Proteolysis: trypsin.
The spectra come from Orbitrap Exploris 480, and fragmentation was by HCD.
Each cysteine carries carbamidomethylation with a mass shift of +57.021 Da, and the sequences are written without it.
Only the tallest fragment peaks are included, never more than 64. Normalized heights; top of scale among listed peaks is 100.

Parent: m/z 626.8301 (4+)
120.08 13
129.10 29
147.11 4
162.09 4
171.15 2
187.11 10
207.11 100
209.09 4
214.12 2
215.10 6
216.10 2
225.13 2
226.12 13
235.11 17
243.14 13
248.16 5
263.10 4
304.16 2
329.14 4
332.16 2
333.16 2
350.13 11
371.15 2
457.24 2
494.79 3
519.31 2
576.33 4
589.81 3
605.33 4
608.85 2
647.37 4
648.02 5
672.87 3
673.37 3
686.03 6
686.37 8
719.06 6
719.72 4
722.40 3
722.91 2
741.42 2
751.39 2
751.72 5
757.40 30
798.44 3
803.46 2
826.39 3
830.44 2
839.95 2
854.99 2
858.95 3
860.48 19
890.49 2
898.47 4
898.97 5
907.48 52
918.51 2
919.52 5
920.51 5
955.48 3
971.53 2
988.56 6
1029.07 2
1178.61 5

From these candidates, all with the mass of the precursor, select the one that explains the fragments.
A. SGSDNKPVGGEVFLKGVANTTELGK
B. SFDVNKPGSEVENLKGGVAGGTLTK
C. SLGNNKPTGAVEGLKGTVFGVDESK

B. Tally of matched b and y ions: 2 for A, 22 for B and 1 for C.

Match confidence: very high
Peak identities:
ion	m/z
y(1)	147.11
y(2)	248.16
y(5)	519.31
y(6)	576.33
y(7)	647.37
y(9)	803.46
y(10)	860.48
y(11)	988.56
y(11) 2+	494.79
y(14) 2+	672.87
y(15) 2+	722.40
y(17) 2+	830.44
y(18) 2+	858.95
y(19) 2+	907.48
y(19) 3+	605.33
y(20) 2+	971.53
y(20) 3+	648.02
y(21) 3+	686.03
y(22) 3+	719.06
y(23) 3+	757.40
b(2)	235.11
b(3)	350.13
y(1)-H2O	129.10
y(19)-H2O 2+	898.47
y(19)-NH3 2+	898.97
a(2)	207.11
internal-DV-CO	187.11
internal-VN	214.12
internal-DV	215.10
internal-GGT	216.10
internal-NK	243.14
internal-FD	263.10
internal-DVN	329.14
internal-PGSE	371.15
internal-DVNK	457.24
F immonium	120.08
y(14) 2+ M+1	673.37
y(21) 3+ M+1	686.37